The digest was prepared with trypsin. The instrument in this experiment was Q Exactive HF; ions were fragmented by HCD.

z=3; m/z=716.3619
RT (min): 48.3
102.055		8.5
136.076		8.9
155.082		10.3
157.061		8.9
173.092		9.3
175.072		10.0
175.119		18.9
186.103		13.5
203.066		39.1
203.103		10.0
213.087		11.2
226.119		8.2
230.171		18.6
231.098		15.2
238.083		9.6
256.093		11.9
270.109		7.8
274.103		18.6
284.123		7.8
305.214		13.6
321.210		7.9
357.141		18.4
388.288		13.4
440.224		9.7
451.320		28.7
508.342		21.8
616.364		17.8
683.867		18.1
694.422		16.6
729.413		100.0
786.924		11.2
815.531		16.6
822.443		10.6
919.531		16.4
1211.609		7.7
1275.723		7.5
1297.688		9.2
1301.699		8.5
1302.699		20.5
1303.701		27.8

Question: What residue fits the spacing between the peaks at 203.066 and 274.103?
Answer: The gap amounts to 71.037; the matching residue is alanine (A) at residue mass 71.037.

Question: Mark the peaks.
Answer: {"y1 +K[TMTpro]": 451.320, "y2 +G": 508.342, "y3 +W": 694.422, "y5 +PQ": 919.531, "y8^2 +GRV": 616.364, "y10^2 +PE": 729.413, "y11^2 +D": 786.924, "y12^2 +A": 822.443, "b2 +SD": 203.066, "b3 +A": 274.103, "b3-18": 256.093, "b4-18": 357.141, "a2": 175.072, "internal-AT-18": 155.082, "internal-AT": 173.092, "internal-TE-28": 203.103, "internal-DP": 213.087, "internal-PQ": 226.119, "internal-TE": 231.098, "internal-ADP": 284.123, "internal-PEGR": 440.224, "imm. E": 102.055, "whole tag": 305.214}

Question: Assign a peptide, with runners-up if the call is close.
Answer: SDATEADPEGRVPQWGK[TMTpro]
Est. probability: 99%

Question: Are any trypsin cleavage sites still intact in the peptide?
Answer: The enzyme failed to cut after R11, giving a count of 1.

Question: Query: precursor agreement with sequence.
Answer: Referenced to the computed m/z of 716.3611, the error is +1.1 ppm.

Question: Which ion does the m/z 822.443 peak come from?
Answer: That peak, m/z 822.443, is y12^2: the last 12 residues (ADPEGRVPQWGK), charge 2+.